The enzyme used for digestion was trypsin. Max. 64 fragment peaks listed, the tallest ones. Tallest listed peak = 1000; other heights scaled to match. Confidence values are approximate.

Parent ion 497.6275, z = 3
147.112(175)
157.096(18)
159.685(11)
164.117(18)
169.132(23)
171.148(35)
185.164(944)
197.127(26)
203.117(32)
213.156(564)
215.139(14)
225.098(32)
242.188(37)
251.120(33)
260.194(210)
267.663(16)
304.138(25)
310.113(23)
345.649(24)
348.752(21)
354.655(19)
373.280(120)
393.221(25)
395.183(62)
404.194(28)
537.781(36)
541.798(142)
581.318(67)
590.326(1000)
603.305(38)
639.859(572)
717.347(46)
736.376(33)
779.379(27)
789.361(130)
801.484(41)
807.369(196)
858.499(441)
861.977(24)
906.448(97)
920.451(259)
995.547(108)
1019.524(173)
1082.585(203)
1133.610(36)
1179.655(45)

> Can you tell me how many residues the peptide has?
Residue count: 14.

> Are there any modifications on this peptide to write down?
Negative.

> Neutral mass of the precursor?
Computed: 1489.861 Da. Method: (m/z − 1.00728) × 3.

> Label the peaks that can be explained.
* 147.11 = y1
* 260.19 = y2
* 373.28 = y3
* 801.48 = y7
* 858.50 = y8
* 1082.59 = y10
* 541.80 = y10++
* 1179.66 = y11
* 590.33 = y11++
* 639.86 = y12++
* 213.16 = b2
* 1019.52 = b10
* 581.32 = y11-H2O++
* 185.16 = a2
* 169.13 = int(VP-CO)
* 197.13 = int(VP)
* 225.10 = int(SH)

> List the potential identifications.
  LVVPSHGQNSVLLK: confident

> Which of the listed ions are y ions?
y1, y2, y3, y7, y8, y10, y11 and y12.

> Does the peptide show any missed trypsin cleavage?
No missed sites.

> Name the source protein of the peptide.
GYF domain-containing protein (At1g24300, F4I983), residues 1363 to 1376 (other genes whose proteins hold it: 9).